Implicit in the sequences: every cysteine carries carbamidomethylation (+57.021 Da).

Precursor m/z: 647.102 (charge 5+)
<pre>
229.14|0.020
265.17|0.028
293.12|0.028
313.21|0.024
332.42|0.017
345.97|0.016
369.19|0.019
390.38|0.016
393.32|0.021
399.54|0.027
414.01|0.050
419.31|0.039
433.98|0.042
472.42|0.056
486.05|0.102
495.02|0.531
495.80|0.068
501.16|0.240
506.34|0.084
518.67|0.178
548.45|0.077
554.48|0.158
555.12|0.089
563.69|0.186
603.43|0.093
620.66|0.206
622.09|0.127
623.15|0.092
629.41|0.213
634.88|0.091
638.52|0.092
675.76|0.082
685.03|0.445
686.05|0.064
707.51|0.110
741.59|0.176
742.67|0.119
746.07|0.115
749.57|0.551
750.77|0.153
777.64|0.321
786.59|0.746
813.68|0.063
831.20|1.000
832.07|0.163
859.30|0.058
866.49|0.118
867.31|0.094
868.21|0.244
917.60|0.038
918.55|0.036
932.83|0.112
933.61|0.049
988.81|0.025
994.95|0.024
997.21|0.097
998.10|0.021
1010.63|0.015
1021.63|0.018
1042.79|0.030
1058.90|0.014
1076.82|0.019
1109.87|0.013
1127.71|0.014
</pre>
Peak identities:
313.21: y3+
506.34: y9++
554.48: y14+++
563.69: y10++
620.66: y11++
622.09: b16+++
685.03: y12++
707.51: b12++
749.57: y13++
777.64: b14-H2O++
786.59: b14++
831.20: y14++
866.49: y15++
868.21: b15++
932.83: b16++
997.21: b17++
Potential peptides:
1. DK(+8)SSHQEVHENNSAYEEIDITHFAEASK(+8), probability 90%
PTMs: a heavy SILAC label on K2 and a heavy SILAC label on K28
Monoisotopic mass: 3230.4723 Da
Cleavages seen: 9 of 27
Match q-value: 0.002
From protein: Uncharacterized protein (NWMN_0377, A0A0H3K6Y7)
Protein's organism: Staphylococcus aureus
Stretches of unproven order: D1-N12, I20-E25, A26-K28

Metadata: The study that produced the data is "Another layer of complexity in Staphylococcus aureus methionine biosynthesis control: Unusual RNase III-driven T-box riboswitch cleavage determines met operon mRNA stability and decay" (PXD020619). The sample comes from Staphylococcus aureus subsp. aureus str. Newman. Sample details: strain: Newman; material: cells; medium: chemically defined medium without methionine; treatment: methionine addition after methionine deprivation; dose: 10 mM methionine. The sample was digested using trypsin. Low-resolution MS/MS; allow 0.5 m/z on fragment masses.